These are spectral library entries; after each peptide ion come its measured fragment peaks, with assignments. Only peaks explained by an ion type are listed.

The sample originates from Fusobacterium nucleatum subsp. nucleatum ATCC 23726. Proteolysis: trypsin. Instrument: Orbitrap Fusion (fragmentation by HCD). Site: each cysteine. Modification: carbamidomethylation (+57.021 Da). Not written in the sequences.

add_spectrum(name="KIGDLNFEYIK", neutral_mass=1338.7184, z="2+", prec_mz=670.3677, x=[1211.632, 1098.549, 1080.534, 926.500, 917.476, 813.415, 788.431, 699.370, 641.362, 554.225, 552.304, 440.183, 423.261, 391.163, 260.198, 242.187, 224.176, 214.192, 147.113, 136.076, 130.086, 129.102, 120.081], I=[10, 23, 6, 8, 13, 5, 6, 6, 7, 4, 5, 4, 11, 5, 8, 8, 7, 7, 21, 44, 15, 100, 8], ion=["y10", "y9", "b9", "y7", "b8", "y6", "b7", "y5", "b6", "int. NFEY", "y4", "int. FEY", "y3", "int. NFE", "y2", "b2", "b2-H2O", "a2", "y1", "imm. Y", "y1-NH3", "y1-H2O", "imm. F"])
Confidence: 0.99

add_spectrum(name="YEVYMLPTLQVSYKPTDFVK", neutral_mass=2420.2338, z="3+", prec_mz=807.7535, x=[1622.880, 1525.828, 1424.780, 1311.691, 1294.672, 1183.636, 1084.568, 997.536, 868.486, 834.474, 811.945, 712.894, 706.378, 688.367, 626.351, 560.272, 539.320, 461.204, 440.251, 408.196, 394.180, 393.250, 392.182, 374.172, 343.198, 314.135, 312.192, 295.111, 294.181, 293.114, 267.116, 265.119, 263.139, 246.181, 242.150, 235.144, 229.118, 201.123, 199.108, 181.097, 171.113], I=[14, 4, 5, 11, 9, 21, 34, 11, 5, 13, 22, 5, 44, 10, 4, 9, 13, 9, 24, 5, 12, 8, 27, 5, 4, 6, 11, 19, 13, 100, 17, 76, 30, 4, 8, 15, 4, 4, 13, 13, 7], ion=["y14", "y13", "y12", "y11", "y11-NH3", "y10", "y9", "y8", "y15²⁺", "y7", "y14²⁺", "y12²⁺", "y6", "y6-H2O", "int. PTLQVS", "int. PTDFV", "int. PTLQV", "int. PTDF", "int. PTLQ", "int. YML", "int. VYM", "y3", "b3", "b3-H2O", "int. TLQ", "int. PTD", "int. LPT", "int. YM", "int. LPT-H2O", "b2", "int. YM-CO", "a2", "int. VY", "y2", "int. LQ", "int. VY-CO", "int. EV", "int. EV-CO", "int. PT", "int. PT-H2O", "int. PT-CO"])
Confidence: 0.99

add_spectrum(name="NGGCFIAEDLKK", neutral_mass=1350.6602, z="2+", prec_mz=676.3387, x=[963.552, 816.484, 703.399, 632.362, 503.321, 429.199, 388.293, 316.114, 275.208, 275.081, 229.094, 212.067, 172.072, 147.113, 133.043, 130.086, 129.102, 120.081], I=[13, 17, 29, 8, 6, 8, 9, 15, 10, 6, 12, 7, 18, 22, 8, 9, 100, 14], ion=["y8", "y7", "y6", "y5", "y4", "int. IAED", "y3", "int. AED", "y2", "int. GGC", "b3", "b3-NH3", "b2", "y1", "imm. C(cam)", "y1-NH3", "y1-H2O", "imm. F"])
Confidence: 0.99

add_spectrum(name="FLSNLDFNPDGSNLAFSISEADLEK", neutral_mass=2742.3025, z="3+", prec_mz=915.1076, x=[1209.601, 1138.563, 991.495, 951.459, 934.436, 904.463, 837.414, 791.380, 704.347, 690.347, 584.270, 504.268, 471.184, 444.225, 430.194, 403.147, 389.241, 357.140, 330.182, 315.167, 276.156, 270.109, 262.119, 261.160, 258.145, 235.108, 233.165, 228.135, 217.082, 213.087, 212.103, 202.082, 201.123, 200.139, 173.129], I=[42, 89, 68, 17, 14, 38, 13, 100, 24, 19, 42, 40, 29, 13, 16, 26, 26, 14, 13, 16, 18, 22, 12, 36, 31, 17, 64, 14, 18, 21, 16, 18, 20, 20, 19], ion=["y11", "y10", "y9", "b8", "b8-NH3", "y8", "b7", "y7", "y6", "b6", "int. PDGSNL", "y4", "int. PDGSN", "b4-H2O", "int. SNLD", "int. SEAD", "y3", "int. PDGS", "b3-H2O", "int. LSN", "y2", "int. PDG", "int. FN", "b2", "y2-H2O", "int. FS", "a2", "int. NL", "int. SE", "int. PD", "int. NP", "int. SN", "int. LS", "int. NL-CO", "int. LS-CO"])
Confidence: 0.99

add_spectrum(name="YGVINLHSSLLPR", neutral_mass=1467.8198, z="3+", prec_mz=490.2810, x=[1149.678, 1036.592, 922.549, 809.465, 791.453, 672.405, 654.395, 585.373, 575.342, 518.800, 498.341, 461.779, 452.772, 405.236, 396.230, 385.256, 384.225, 365.194, 327.203, 272.172, 270.182, 255.146, 251.150, 228.135, 225.099, 221.092, 213.160, 211.144, 201.124, 200.140, 193.097, 185.165, 183.149, 183.113, 175.119, 157.097, 136.076, 129.102], I=[3, 15, 9, 35, 3, 48, 3, 14, 4, 3, 4, 2, 2, 14, 8, 3, 5, 3, 4, 12, 4, 11, 4, 14, 3, 12, 3, 3, 2, 6, 6, 6, 7, 2, 4, 5, 100, 36], ion=["y10", "y9", "y8", "y7", "y7-H2O", "y6", "y6-H2O", "y5", "y10²⁺", "y9²⁺", "y4", "y8²⁺", "y8-H2O²⁺", "y7²⁺", "y7-H2O²⁺", "y3", "int. GVIN", "int. NLH", "int. VIN", "y2", "int. GVI", "y2-NH3", "int. LH", "int. IN", "int. HS", "b2", "int. VI", "int. LP", "int. SL", "int. IN-CO", "a2", "int. VI-CO", "int. LP-CO", "int. SL-H2O", "y1", "int. GV", "imm. Y", "int. GV-CO"])
Confidence: 0.99